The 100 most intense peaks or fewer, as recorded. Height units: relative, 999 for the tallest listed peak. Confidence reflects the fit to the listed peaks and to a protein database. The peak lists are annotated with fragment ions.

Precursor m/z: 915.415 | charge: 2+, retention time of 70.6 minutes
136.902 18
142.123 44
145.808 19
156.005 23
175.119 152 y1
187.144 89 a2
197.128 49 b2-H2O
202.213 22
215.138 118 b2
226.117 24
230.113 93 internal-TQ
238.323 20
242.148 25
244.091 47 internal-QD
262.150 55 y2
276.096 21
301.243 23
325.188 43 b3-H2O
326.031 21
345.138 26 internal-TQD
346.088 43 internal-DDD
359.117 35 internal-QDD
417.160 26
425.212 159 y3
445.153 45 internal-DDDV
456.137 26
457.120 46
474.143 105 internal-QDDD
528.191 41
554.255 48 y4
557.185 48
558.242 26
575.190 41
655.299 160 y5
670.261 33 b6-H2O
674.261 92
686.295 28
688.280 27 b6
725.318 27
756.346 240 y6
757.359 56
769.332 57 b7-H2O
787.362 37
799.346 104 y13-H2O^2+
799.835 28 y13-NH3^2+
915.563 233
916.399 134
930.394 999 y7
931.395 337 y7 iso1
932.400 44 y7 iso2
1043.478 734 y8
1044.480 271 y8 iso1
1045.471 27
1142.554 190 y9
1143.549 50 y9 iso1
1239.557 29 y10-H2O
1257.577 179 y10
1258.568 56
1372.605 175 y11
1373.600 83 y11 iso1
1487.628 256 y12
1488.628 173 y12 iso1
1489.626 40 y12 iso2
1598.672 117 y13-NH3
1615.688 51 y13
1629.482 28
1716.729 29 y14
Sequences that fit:
1. ITQDDDVIC(pam)TTEYSR	0.90
Mods: propionamide on C9; Calculated mass: 1828.8149 Da; From protein: Laminin subunit alpha-5 (Lama5, Q61001); Location: 212-226; Neutral mass: 1828.815 Da; Order not fixed by the main ion series: none

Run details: Species sampled: Mus musculus. Recorded for this sample: strain: Pkd1 flox/flox; Pax8rtTA; TetOCre; material: primary kidney cell culture; extract: anti-Anks3 immunoprecipitate, 75 kDa gel band. The enzyme used for digestion was trypsin. The data come from Q Exactive Plus.